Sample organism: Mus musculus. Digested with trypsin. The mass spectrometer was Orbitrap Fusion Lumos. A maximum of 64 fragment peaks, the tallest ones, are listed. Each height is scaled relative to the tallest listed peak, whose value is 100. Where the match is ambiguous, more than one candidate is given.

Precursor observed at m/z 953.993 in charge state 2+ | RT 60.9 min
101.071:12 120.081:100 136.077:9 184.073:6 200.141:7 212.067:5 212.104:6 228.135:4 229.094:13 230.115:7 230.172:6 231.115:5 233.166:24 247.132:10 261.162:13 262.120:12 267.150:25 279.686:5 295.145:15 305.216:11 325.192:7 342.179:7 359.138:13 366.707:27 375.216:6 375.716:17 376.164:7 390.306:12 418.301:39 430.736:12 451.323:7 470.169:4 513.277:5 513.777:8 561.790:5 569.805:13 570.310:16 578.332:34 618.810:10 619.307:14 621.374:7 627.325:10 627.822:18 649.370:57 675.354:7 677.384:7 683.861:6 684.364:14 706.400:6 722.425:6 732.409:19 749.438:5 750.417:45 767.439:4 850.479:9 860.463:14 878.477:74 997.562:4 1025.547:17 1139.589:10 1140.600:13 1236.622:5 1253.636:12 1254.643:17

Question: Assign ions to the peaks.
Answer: imm Q at 101.071, imm F at 120.081, internal NI-CO at 200.141, internal TQ-H2O at 212.104, internal NI at 228.135, internal NN at 229.094, internal TQ at 230.115, internal IF-CO at 233.166, y(2) at 247.132, internal IF at 261.162, internal FN at 262.120, internal FF-CO at 267.150, internal FF at 295.145, intact tag at 305.216, internal NNI at 342.179, internal FNN at 376.164, a(1) at 390.306, b(1) at 418.301, b(2) at 578.332, a(3) at 621.374, b(3) at 649.370, a(4) at 722.425, b(4)-H2O at 732.409, b(4) at 750.417, a(5) at 850.479, b(5)-H2O at 860.463, b(5) at 878.477, b(6) at 1025.547, b(7) at 1139.589, b(7)+i at 1140.600, b(8) at 1253.636, b(8)+i at 1254.643

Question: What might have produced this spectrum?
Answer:
1) (+304.21)-LC(+57.02)ATQFNNIFFLD (99%)

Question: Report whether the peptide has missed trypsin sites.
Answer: No missed sites.

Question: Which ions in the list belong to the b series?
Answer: b1, b2, b3, b4, b5, b6, b7 and b8.

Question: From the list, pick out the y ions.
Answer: y2.